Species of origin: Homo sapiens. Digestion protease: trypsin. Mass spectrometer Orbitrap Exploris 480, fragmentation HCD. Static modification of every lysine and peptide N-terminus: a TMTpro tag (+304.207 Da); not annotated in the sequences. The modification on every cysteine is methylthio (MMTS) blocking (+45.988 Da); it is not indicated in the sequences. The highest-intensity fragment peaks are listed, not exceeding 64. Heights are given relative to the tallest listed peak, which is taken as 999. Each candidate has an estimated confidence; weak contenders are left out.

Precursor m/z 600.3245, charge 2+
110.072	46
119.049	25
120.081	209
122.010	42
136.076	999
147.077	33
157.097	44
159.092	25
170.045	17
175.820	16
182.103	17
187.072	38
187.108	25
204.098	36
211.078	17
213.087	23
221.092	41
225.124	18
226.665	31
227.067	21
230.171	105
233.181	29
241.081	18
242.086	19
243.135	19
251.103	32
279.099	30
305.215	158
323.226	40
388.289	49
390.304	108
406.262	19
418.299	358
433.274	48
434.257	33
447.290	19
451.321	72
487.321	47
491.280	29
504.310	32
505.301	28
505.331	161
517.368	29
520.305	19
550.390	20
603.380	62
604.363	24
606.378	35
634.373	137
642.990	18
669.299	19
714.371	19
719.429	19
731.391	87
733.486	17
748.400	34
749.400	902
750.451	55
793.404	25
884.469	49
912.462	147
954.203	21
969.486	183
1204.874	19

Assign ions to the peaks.
418.299,b_1 +L
505.331,b_2 +S
634.373,b_3 +E
749.400,b_4 +D
912.462,b_5 +Y
969.486,b_6 +G
487.321,b_2-H2O
731.391,b_4-H2O
390.304,a_1
606.378,a_3
884.469,a_5
157.097,int(GV)
221.092,int(YG)
251.103,int(DY-CO)
279.099,int(DY)
136.076,imm Y
305.215,tag ion

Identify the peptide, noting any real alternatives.
LSEDYGVL
P(correct): 95%
Next best: none